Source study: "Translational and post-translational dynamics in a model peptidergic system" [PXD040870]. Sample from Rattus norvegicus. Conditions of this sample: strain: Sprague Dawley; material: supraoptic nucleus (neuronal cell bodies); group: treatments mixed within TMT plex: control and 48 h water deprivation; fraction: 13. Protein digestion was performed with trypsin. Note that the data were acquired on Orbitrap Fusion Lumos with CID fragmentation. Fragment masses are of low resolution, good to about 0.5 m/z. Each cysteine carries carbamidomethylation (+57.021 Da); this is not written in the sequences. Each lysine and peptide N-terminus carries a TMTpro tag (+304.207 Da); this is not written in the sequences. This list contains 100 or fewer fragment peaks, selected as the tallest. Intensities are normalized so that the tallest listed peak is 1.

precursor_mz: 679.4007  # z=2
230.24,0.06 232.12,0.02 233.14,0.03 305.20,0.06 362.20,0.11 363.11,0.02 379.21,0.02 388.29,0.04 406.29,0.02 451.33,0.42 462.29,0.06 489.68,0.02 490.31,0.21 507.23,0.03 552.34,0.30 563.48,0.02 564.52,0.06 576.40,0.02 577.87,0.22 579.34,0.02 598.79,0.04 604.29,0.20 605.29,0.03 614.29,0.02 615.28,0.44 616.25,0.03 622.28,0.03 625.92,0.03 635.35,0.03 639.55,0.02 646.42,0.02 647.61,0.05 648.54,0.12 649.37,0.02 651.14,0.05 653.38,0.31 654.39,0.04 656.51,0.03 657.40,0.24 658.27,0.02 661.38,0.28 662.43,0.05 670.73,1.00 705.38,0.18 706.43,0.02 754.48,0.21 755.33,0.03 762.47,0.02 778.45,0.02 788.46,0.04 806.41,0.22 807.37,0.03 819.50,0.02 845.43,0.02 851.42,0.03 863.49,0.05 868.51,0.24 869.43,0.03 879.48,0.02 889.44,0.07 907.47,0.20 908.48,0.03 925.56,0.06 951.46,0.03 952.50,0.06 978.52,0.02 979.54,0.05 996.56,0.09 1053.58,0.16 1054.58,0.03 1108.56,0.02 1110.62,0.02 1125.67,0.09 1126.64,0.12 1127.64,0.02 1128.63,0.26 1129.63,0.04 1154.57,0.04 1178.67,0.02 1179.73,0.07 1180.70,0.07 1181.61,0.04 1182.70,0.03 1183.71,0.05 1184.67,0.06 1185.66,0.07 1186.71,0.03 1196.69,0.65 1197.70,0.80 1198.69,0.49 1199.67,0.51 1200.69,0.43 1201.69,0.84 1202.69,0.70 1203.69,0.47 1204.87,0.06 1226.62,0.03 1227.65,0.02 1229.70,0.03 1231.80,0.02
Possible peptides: {"GQNTTTK": "confident"}
Formula: C45[13C]14H102N12[15N]4O19 | Calculated mass: 1356.7858 Da | Cleavages seen: 6 of 6 | Precursor neutral mass: 1356.787 Da
Explained peaks: {"b1": 362.20, "b1 13C": 363.11, "y1": 451.33, "a2": 462.29, "b2": 490.31, "y2": 552.34, "a3": 576.40, "b3": 604.29, "b3 13C": 605.29, "y3-18": 635.35, "y3": 653.38, "y3 13C": 654.39, "precursor-18(2+)": 670.73, "b4": 705.38, "b4 13C": 706.43, "y4": 754.48, "y4 13C": 755.33, "b5-18": 788.46, "b5": 806.41, "b5 13C": 807.37, "y5-17": 851.42, "y5": 868.51, "y5 13C": 869.43, "b6-18": 889.44, "b6": 907.47, "b6 13C": 908.48, "y6-18": 978.52, "y6-17": 979.54, "y6": 996.56}